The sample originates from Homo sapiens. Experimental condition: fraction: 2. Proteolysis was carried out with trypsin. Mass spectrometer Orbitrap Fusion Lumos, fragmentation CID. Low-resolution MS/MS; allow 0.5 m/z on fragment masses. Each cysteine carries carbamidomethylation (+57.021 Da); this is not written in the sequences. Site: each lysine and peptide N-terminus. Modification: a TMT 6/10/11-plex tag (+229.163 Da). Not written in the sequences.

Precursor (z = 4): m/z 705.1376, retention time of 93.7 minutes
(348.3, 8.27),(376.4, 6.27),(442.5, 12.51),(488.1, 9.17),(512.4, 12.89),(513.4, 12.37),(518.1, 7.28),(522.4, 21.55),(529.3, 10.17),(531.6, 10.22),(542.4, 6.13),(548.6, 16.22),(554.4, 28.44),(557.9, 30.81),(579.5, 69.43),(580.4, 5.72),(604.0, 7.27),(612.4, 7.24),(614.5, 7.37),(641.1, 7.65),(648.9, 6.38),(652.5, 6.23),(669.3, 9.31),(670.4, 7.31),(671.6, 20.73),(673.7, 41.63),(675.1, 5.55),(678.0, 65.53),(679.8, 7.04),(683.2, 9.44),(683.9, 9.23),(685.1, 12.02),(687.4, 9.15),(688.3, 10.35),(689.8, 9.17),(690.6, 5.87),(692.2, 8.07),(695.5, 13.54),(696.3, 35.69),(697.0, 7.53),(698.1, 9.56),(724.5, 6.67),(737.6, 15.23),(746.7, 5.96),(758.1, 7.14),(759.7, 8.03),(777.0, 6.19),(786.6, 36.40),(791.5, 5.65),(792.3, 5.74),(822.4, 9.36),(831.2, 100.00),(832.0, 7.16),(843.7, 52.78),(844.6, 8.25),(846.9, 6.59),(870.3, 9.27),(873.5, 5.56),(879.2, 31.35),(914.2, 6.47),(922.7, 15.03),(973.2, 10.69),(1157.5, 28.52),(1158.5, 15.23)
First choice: VLVATCTSANGKPPSVVSWETR
Posterior probability: 0.99
Mods: only the fixed ones; Elemental formula: C118[13C]8H207N31[15N]2O37S; Calculated monoisotopic mass: 2816.5260 Da; Error: -1.7 ppm; Share of listed intensity explained: 47%; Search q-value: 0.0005; Organism: Homo sapiens; Neutral mass: 2816.521 Da; Residues whose order the peaks leave open: V1-L2, V3-A4, T5-C6, P13-V17, S18-R22
Fragment matches:
831.2,b12++
579.5,y10++
678.0,y5
843.7,y13++
786.6,y12++
879.2,y14++
1157.5,y10
1158.5,y10 isotope
922.7,y15++
695.5,b5-H2O
442.5,b2
973.2,y16++
612.4,b4
758.1,y11++
652.5,b11++
873.5,b6